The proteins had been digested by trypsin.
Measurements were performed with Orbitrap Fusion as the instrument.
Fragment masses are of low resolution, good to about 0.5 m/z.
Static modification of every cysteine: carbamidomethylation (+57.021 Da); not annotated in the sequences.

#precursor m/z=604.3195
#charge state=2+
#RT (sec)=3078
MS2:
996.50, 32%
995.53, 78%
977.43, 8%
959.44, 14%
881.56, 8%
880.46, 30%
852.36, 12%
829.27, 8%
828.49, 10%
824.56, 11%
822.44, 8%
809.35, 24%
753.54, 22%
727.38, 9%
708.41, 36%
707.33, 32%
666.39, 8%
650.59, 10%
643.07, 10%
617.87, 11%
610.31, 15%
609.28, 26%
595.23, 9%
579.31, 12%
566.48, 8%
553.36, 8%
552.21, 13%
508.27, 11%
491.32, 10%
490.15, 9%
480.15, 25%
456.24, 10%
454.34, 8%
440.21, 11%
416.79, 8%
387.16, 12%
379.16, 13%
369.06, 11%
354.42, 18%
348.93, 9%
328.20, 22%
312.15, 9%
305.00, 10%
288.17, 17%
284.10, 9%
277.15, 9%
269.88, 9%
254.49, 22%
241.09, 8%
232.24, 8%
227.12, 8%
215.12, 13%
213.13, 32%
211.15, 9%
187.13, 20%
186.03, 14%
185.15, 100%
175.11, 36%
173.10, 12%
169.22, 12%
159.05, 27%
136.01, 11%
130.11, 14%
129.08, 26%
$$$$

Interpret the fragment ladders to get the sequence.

The precursor sits at m/z 604.3195 with charge 2+, so the neutral mass is 1206.624 Da.

From the C-terminus, the y series, with water plus one proton (19.018) as its origin:
y1 175.11: +156.09 = R
y2 232.24: +57.13 = G
y3 379.16: +146.92 = F
y4 480.15: +100.99 = T
y5 609.28: +129.13 = E
y6 708.41: +99.13 = V
y7 809.35: +100.94 = T
y8 880.46: +71.11 = A
y9 995.53: +115.07 = D
Between the last y ion and the whole peptide (MH+): 212.10 = a gap (could be D + P, or L/I + V, in either order)

We read the b series from the N-terminus, starting from a proton (1.007):
b2 213.13: +212.12 = a gap (could be D + P, or L/I + V, in either order)
b3 328.20: +115.07 = D

That gives [gap 212.12]DATVETFGR; these steps do not settle the rest.

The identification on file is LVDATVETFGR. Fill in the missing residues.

LV accounts for the 212.12 gap (calc. 212.152).
Calculated mass 1206.624 Da; observed 1206.624 Da.

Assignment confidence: near certain, 99%
Peak assignments:
| m/z | ion |
|---|---|
| 175.11 | y1 |
| 185.15 | a2 |
| 213.13 | b2 |
| 215.12 | y2-NH3 |
| 232.24 | y2 |
| 328.20 | b3 |
| 379.16 | y3 |
| 480.15 | y4 |
| 595.23 | p-H2O 2+ |
| 609.28 | y5 |
| 708.41 | y6 |
| 809.35 | y7 |
| 880.46 | y8 |
| 881.56 | y8 isotope |
| 977.43 | y9-H2O |
| 995.53 | y9 |
| 996.50 | y9 isotope |